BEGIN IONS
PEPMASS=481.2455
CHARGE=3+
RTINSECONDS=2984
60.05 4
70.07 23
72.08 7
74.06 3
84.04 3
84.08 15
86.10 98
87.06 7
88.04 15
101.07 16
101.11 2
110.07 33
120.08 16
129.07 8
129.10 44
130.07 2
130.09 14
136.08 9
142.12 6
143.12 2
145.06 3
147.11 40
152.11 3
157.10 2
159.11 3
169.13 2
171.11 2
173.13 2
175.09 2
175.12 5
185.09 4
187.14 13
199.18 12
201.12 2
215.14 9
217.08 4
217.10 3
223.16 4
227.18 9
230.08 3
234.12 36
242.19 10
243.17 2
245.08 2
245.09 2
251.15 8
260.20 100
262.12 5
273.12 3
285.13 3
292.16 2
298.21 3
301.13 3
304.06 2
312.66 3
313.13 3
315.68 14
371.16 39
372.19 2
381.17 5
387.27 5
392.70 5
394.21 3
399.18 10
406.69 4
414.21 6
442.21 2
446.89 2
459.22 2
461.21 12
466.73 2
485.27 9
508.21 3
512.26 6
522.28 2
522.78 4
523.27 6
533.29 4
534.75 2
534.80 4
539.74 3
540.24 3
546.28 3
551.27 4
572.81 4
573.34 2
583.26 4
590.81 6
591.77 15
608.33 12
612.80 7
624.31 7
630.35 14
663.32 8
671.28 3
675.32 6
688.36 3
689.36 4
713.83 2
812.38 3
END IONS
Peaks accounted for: y(1) +K (147.11), y(1)++ (74.06), y(2) +I (260.20), y(5) +SAD (533.29), y(6) +P (630.35), y(6)++ (315.68), y(9)++ +LYH (522.28), y(10)++ +H (590.81), y(10)+++ (394.21), b(2) +NF (262.12), b(3) +H (399.18), b(4) +L (512.26), b(5) +Y (675.32), b(6) +H (812.38), b(6)++ (406.69), b(10)++ (591.77), y(1)-H2O (129.10), y(1)-NH3 (130.09), y(2)-H2O (242.19), y(2)-NH3 (243.17), b(2)-NH3 (245.09), b(3)-H2O (381.17), b(10)-NH3++ (583.26), a(1) (87.06), a(2) (234.12), int(PS-CO) (157.10), int(PS) (185.09), int(HL-CO) (223.16), int(HL) (251.15), int(FH) (285.13), int(YH) (301.13), int(PSAD) (371.16), int(HLY) (414.21), int(HLYH) (551.27), Imm-S (60.05), Imm-P (70.07), Imm-K-NH3 (84.08), Imm-L/I (86.10), Imm-D (88.04), Imm-K (101.11), Imm-H (110.07), Imm-F (120.08), Imm-Y (136.08)
Top hit: NFHLYHPSADIK (confidence 0.99)
Modified residues: none; Explained intensity: 71%; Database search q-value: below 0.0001; Neutral mass: 1440.715 Da

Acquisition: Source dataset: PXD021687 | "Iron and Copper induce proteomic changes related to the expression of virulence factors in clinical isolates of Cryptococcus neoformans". Sample from Cryptococcus neoformans VNI. Recorded for this sample: strain: clinical isolate 2807 (VNI); material: cytoplasmic protein extract of yeast cells; medium: minimal medium. Digestion was done with trypsin. Instrument = Q Exactive HF.